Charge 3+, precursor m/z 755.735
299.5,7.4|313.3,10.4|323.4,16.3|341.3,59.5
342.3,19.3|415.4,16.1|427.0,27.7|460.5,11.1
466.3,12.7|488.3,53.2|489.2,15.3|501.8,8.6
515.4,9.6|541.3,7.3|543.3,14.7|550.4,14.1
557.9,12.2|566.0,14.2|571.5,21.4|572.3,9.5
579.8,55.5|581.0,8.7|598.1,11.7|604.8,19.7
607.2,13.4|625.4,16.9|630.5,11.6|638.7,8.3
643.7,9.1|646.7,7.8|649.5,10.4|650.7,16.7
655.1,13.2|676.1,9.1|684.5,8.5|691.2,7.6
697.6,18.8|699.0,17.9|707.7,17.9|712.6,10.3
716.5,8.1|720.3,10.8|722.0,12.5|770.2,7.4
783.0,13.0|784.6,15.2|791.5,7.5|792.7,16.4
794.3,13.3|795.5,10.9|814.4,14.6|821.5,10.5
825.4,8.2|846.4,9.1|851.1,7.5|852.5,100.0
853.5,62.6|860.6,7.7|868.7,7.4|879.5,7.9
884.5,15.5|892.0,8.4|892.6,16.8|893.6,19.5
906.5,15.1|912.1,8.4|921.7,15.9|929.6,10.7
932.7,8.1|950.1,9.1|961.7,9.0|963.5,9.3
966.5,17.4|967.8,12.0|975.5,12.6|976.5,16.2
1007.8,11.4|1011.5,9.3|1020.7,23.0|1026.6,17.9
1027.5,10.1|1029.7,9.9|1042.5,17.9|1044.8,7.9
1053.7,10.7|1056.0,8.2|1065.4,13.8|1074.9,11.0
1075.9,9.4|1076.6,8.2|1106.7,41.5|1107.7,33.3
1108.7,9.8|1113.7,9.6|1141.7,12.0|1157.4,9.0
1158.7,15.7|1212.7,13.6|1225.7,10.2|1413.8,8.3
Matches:
* LDLSHEFSLVASNPAANSLGSK(+8) (secure)
Elemental formula: C92[13C]6H157N25[15N]2O34; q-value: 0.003; From protein: Kinesin-like protein KIF20B (Kif20b, Q80WE4); Protein positions: 35-56; Protein's organism: Mus musculus; Measured neutral mass: 2264.183 Da
Peak assignments: [(571.5, "b10^2+"), (650.7, "b12^2+"), (684.5, "y7"), (707.7, "b13^2+"), (712.6, "y15^2+"), (791.5, "b15^2+"), (852.5, "y9"), (853.5, "y9 iso1"), (929.6, "b8"), (966.5, "y10"), (1042.5, "b9"), (1053.7, "y11"), (1056.0, "b21^2+"), (1076.6, "y21^2+"), (1141.7, "b10"), (1212.7, "b11"), (1413.8, "b13")]

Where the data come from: The specimen is from Mus musculus. Recorded for this sample: material: embryonic stem cells; silac mix: empty vector IP (light) vs Tet1 FLAG IP (heavy). Digestion of the proteins employed trypsin. Run on LTQ Orbitrap Velos, fragmented with CID. Low-resolution MS/MS; allow 0.5 m/z on fragment masses.